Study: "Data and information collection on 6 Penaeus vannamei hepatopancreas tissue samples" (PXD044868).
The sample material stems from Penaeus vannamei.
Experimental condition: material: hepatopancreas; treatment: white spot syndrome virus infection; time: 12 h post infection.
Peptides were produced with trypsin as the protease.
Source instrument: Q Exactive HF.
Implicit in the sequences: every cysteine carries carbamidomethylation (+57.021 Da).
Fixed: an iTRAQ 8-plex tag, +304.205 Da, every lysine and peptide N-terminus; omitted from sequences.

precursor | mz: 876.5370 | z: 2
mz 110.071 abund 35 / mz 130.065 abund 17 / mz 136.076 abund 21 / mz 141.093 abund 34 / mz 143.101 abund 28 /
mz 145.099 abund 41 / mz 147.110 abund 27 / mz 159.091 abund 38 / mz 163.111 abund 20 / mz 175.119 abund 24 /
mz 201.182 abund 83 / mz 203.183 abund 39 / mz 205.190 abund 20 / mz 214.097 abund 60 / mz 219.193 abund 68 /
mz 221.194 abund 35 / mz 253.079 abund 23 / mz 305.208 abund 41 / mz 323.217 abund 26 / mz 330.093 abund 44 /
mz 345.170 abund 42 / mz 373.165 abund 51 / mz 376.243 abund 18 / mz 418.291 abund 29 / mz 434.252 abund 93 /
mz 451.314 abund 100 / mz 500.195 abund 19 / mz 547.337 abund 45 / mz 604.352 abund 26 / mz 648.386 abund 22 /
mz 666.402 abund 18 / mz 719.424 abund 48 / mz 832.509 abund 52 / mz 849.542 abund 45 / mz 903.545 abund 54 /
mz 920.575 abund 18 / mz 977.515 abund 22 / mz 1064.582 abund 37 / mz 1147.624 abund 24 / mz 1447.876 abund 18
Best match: EITALAPSTIK
Posterior probability: 50%
Other candidates: EITALAPSTLK (50%)
Ion assignments (first sequence): y1 +K = 451.31, y5 = 849.54, y6 +A = 920.58, b1 +E = 434.25, b2 +I = 547.34, b3 +T = 648.39, b4 +A = 719.42, b5 +L = 832.51, b6 +A = 903.55